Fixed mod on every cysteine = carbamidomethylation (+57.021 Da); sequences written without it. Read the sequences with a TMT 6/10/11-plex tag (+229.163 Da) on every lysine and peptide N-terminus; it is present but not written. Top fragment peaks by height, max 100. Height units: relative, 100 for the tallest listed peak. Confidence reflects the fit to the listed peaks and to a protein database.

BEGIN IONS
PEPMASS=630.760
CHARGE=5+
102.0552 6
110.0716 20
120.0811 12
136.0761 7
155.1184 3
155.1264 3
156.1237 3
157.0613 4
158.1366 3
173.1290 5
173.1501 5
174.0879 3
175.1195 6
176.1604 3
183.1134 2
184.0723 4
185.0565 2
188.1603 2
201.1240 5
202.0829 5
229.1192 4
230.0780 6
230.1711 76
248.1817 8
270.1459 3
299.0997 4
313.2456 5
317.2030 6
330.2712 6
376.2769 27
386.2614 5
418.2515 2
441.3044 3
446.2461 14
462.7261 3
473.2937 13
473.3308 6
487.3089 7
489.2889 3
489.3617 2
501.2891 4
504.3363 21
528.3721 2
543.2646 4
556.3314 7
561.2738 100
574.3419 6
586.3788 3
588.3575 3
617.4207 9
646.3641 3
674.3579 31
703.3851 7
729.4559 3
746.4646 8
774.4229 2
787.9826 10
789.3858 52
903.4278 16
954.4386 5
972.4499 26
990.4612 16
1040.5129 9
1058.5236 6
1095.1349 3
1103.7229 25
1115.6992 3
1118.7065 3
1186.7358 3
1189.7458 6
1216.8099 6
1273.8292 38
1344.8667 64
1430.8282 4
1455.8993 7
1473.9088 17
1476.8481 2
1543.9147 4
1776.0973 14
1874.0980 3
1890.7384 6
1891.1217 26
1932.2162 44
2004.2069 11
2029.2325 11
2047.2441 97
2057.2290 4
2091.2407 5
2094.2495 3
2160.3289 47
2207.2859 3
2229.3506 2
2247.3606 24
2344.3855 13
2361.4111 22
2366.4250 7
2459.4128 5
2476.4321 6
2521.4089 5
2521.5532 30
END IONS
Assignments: y1 +K = 376.2769, y2 +Q = 504.3363, y3 +L = 617.4207, y4 +E = 746.4646, y5 +K = 1103.7229, y6 +I = 1216.8099, y7 +G = 1273.8292, y8 +A = 1344.8667, y9 +E = 1473.9088, y10 2+ +T = 787.9826, y11 +K = 1932.2162, y12 +D = 2047.2441, y13 +I = 2160.3289, y14 +S = 2247.3606, y15 +N = 2361.4111, y16 +D = 2476.4321, b1 +S = 317.2030, b2 +E = 446.2461, b3 +D = 561.2738, b4 +L = 674.3579, b5 +D = 789.3858, b6 +N = 903.4278, b7 +S = 990.4612, y2-NH3 = 487.3089, y9-H2O = 1455.8993, y12-H2O = 2029.2325, y14-H2O = 2229.3506, y15-NH3 = 2344.3855, y16-NH3 = 2459.4128, b3-H2O = 543.2646, b7-H2O = 972.4499, a2 = 418.2515, a4 = 646.3641, internal-SI-CO = 173.1290, internal-NS-CO = 174.0879, internal-SI-H2O = 183.1134, internal-NS-H2O = 184.0723, internal-SI = 201.1240, internal-NS = 202.0829, internal-DL = 229.1192, internal-DN = 230.0780, internal-DK = 473.2937, internal-GIK = 528.3721, internal-DKT-H2O = 556.3314, internal-DKT = 574.3419, internal-IDK = 586.3788, internal-KTE = 588.3575, internal-DKTE = 703.3851, imm. E = 102.0552, cleaved tag = 230.1711
Peptide call: SEDLDNSIDKTEAGIKELQK (confidence 99%)
Modified residues: only the fixed ones
Molecular formula: C125[13C]16H237N29[15N]4O46
Matched intensity: 76%
Bond coverage: 19 of 19
Source protein: Structural maintenance of chromosomes protein 3 (SMC3, Q9UQE7)
Location: 880-899
Protein's organism: Homo sapiens
Neutral mass: 3148.764 Da
Order not fixed by the main ion series: none

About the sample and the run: The sample was taken from Homo sapiens. Sample details: strain: iPSC line with NKX2-1 GFP and SFTPC tdTomato reporters; material: iPSC-derived alveolar epithelial type 2 cells; genotype: doxycycline-inducible KRAS G12D in AAVS1; extract: whole proteome; tmt mix: doxycycline vs vehicle. Proteolysis: trypsin. Spectra were acquired on Q Exactive HF-X. Note that fragments of known charge are reported as if singly charged.